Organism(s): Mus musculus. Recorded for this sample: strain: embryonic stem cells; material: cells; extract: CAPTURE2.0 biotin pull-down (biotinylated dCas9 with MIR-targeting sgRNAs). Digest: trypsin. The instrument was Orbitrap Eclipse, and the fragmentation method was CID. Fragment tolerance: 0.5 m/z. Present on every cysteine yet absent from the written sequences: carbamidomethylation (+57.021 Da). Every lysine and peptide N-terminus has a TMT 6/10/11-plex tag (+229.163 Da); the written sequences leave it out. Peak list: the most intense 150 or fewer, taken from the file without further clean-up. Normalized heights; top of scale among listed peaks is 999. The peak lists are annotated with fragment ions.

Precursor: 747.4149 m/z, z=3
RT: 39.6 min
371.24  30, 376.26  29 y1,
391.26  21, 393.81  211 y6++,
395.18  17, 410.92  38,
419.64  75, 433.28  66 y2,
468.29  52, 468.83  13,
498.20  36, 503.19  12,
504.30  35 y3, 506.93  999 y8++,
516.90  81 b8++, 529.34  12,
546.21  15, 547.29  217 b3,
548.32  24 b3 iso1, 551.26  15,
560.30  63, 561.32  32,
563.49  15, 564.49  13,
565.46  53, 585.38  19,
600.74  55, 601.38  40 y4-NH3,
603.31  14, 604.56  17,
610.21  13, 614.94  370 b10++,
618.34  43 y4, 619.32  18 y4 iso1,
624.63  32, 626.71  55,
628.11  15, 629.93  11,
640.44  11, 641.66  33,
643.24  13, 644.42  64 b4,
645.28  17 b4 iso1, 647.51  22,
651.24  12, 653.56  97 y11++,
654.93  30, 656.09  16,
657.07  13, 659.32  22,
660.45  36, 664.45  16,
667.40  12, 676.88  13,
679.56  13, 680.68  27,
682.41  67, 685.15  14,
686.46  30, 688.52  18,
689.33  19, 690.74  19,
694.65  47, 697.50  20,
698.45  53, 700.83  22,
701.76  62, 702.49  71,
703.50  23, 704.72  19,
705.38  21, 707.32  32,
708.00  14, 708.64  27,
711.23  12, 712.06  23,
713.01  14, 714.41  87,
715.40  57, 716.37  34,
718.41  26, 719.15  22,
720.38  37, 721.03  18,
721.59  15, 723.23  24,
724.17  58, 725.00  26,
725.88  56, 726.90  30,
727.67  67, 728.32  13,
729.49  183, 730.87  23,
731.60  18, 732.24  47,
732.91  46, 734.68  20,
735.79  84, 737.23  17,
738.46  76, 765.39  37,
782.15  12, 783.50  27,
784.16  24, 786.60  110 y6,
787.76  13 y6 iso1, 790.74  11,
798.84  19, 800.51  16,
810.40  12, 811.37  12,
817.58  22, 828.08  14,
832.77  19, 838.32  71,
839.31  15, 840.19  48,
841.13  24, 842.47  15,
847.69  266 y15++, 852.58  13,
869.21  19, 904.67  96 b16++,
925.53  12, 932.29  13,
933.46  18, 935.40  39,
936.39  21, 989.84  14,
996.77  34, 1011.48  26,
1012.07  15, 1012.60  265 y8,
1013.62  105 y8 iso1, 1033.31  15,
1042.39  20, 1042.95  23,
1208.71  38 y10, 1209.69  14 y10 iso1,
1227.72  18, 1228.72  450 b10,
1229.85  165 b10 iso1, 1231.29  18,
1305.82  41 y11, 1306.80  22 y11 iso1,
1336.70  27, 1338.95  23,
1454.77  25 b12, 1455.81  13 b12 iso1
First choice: STEPPPPPPVPEPANAGK (confidence 0.99)
PTMs: only the fixed ones; Chemical formula: C96[13C]8H164N22[15N]2O30; Calculated mass: 2239.2254 Da; Precursor mass error: -1.1 ppm; Explained intensity: 53%; Bond coverage: 10 of 17; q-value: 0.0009; Species: Mus musculus